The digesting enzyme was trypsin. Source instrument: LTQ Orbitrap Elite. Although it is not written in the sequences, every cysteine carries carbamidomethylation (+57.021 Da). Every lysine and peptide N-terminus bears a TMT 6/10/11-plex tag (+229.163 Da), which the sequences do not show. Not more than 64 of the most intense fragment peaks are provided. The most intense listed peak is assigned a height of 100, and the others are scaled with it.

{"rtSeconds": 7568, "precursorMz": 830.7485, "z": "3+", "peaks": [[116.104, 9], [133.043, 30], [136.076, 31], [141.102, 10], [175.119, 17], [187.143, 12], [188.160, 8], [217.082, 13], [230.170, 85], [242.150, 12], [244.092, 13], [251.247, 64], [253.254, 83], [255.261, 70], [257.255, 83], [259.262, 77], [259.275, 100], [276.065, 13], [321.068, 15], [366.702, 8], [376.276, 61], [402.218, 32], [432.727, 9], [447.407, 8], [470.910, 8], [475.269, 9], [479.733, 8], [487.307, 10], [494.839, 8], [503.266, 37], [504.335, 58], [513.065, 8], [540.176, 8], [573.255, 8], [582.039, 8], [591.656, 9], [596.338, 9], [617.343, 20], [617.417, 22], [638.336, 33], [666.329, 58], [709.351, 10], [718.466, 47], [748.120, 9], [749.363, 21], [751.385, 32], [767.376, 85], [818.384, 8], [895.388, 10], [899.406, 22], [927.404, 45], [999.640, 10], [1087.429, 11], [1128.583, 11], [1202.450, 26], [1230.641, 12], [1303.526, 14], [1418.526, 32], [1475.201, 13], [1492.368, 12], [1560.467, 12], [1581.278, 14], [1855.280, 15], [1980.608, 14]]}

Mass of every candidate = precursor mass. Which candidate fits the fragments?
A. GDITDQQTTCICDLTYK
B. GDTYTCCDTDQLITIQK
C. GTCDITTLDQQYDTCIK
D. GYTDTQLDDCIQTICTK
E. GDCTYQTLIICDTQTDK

B

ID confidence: secure, 99%
Ion assignments: immonium C(cam) (133.043), immonium Y (136.076), intact tag (230.170), y1 (376.276), b2 (402.218), a3 (475.269), y2-NH3 (487.307), b3 (503.266), y2 (504.335), y3 (617.417), a4 (638.336), b4 (666.329), y4 (718.466), b5-H2O (749.363), b5 (767.376), a6 (899.406), b6 (927.404), b7 (1087.429), b8 (1202.450), b9 (1303.526), b10 (1418.526)